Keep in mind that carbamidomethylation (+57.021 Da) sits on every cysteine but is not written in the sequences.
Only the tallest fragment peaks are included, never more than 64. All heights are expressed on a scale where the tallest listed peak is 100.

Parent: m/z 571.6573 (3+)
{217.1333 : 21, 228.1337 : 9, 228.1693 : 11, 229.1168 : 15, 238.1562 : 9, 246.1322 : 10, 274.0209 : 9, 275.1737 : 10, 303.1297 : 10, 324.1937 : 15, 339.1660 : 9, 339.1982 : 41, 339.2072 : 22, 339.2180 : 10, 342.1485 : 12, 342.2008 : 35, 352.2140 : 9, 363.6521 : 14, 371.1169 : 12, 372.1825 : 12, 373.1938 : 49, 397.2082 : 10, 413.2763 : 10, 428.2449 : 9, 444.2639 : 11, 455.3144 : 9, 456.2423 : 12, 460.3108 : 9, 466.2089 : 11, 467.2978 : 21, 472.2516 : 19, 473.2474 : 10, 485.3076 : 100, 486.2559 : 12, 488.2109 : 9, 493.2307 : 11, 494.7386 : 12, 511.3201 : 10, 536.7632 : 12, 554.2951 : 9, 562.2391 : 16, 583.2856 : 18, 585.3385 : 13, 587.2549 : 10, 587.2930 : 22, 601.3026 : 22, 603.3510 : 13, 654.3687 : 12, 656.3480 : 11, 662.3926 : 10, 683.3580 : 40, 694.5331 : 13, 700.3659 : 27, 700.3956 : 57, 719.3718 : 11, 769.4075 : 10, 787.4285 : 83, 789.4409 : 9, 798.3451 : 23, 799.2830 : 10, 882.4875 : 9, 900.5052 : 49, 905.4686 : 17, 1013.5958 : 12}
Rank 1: EVLMQVILSGASPLQK (low, 50%); else EVLMQVLLSGASPLQK (low, 50%)
The sequence fits with Ile and with Leu.
Observed mass: 1711.950 Da
Peaks accounted for for the first candidate:
internal-QV 228.1337
b2 229.1168
y2 275.1737
internal-SGAS 303.1297
b3-H2O 324.1937
b3 342.2008
internal-VILS 413.2763
y4-H2O 467.2978
b4 473.2474
y4 485.3076
b5-H2O 583.2856
b5 601.3026
b6 700.3659
y7 700.3956
y8-H2O 769.4075
y8 787.4285
y9-H2O 882.4875
y9 900.5052
y10 1013.5958

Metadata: enzyme=trypsin. Data were collected on timsTOF Pro.